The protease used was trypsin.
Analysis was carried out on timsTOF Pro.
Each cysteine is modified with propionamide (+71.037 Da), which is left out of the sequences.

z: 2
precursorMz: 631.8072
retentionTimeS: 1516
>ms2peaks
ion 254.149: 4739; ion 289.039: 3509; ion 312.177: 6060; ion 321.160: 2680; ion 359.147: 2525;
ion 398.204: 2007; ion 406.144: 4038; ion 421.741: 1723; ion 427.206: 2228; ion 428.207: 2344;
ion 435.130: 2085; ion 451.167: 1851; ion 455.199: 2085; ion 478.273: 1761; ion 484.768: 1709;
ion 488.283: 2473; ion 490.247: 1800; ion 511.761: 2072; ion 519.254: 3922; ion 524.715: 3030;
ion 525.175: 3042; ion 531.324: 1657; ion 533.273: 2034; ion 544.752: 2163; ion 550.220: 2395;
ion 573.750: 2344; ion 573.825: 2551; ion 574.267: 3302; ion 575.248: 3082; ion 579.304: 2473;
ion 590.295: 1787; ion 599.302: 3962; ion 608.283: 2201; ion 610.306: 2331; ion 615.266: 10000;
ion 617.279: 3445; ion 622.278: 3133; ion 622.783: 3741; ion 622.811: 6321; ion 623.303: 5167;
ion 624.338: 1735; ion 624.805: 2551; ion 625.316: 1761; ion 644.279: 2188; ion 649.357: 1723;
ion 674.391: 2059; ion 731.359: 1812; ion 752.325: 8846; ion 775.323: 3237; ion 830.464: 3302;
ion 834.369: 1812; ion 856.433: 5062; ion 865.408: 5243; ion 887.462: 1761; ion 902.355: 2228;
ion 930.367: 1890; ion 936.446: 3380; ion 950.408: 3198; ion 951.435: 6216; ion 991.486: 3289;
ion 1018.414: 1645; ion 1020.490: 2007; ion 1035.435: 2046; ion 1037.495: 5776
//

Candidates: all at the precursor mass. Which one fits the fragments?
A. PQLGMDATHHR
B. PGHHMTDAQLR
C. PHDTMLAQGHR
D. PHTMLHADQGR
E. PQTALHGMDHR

E

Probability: 99%
Matched peaks: y2 (312.177), b4 (398.204), y3 (427.206), y9 2+ (519.254), b10 2+ (544.752), y5 (615.266), y6 (752.325), y7 (865.408), y8 (936.446), b9 (951.435), y9 (1037.495)